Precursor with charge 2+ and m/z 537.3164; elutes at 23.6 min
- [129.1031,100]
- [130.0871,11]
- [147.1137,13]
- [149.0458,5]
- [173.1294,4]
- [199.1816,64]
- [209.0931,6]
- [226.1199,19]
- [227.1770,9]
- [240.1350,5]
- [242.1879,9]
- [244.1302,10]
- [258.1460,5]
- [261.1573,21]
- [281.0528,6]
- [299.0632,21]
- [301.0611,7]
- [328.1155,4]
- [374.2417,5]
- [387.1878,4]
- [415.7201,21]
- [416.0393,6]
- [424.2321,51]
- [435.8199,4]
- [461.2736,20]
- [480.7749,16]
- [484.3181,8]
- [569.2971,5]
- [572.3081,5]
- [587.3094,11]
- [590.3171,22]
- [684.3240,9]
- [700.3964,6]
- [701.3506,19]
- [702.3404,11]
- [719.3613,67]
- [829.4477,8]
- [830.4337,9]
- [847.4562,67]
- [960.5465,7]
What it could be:
1. LLKEESLNK - 99%
Modified residues: none
Molecular formula: C47H84N12O16
Monoisotopic mass: 1072.6128 Da
Explained intensity: 85%
Bond coverage: 8 of 8
Organism: Homo sapiens
Stretches of unproven order: none
Annotation: y1-H2O = 129.1031 | y1-NH3 = 130.0871 | y1 = 147.1137 | a2 = 199.1816 | b2 = 227.1770 | internal KE-H2O = 240.1350 | internal LK = 242.1879 | y2-NH3 = 244.1302 | internal KE = 258.1460 | y2 = 261.1573 | y3 = 374.2417 | internal KEE = 387.1878 | y7-NH3++ = 415.7201 | y7++ = 424.2321 | y4 = 461.2736 | y8++ = 480.7749 | b4 = 484.3181 | y5-H2O = 572.3081 | y5 = 590.3171 | b6 = 700.3964 | y6-H2O = 701.3506 | y6-NH3 = 702.3404 | y6 = 719.3613 | y7-H2O = 829.4477 | y7-NH3 = 830.4337 | y7 = 847.4562 | y8 = 960.5465

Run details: The sample originates from Homo sapiens. Fragmentation was carried out by HCD.